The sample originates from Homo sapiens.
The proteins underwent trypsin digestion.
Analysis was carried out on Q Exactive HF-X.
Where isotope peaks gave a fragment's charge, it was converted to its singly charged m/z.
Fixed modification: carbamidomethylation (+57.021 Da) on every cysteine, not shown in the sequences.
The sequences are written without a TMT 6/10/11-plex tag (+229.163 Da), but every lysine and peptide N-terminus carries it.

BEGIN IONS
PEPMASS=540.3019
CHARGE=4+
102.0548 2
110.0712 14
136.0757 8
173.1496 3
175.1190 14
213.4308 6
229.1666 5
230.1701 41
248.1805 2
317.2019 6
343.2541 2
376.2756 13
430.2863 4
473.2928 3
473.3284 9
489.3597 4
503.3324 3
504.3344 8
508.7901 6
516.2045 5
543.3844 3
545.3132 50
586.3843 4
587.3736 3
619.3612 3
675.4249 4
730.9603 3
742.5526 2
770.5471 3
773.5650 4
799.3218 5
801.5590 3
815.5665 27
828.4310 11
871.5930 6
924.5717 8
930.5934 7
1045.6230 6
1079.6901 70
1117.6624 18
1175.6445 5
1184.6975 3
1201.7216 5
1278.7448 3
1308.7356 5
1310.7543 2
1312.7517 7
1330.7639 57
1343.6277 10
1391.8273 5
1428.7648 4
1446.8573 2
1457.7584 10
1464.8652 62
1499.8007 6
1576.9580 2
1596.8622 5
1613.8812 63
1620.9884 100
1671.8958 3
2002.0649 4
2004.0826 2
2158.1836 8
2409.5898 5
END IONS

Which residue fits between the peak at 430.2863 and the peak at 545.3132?
Delta = 115.0269; match: aspartate (D) (residue mass 115.0269).

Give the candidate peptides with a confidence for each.
1) SLDPADERDDVLAKR (0.99)

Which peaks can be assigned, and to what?
102.0548 [E immonium]; 175.1190 [y1]; 230.1701 [whole tag]; 317.2019 [b1]; 430.2863 [b2]; 516.2045 [internal DERD]; 545.3132 [b3]; 586.3843 [y3-NH3]; 815.5665 [y5]; 828.4310 [b6]; 930.5934 [y6]; 1045.6230 [y7]; 1184.6975 [y8-NH3]; 1201.7216 [y8]; 1312.7517 [y9-H2O]; 1330.7639 [y9]; 1343.6277 [b10]; 1428.7648 [y10-NH3]; 1499.8007 [y11-NH3]; 1596.8622 [y12-NH3]; 1613.8812 [y12]; 2158.1836 [precursor]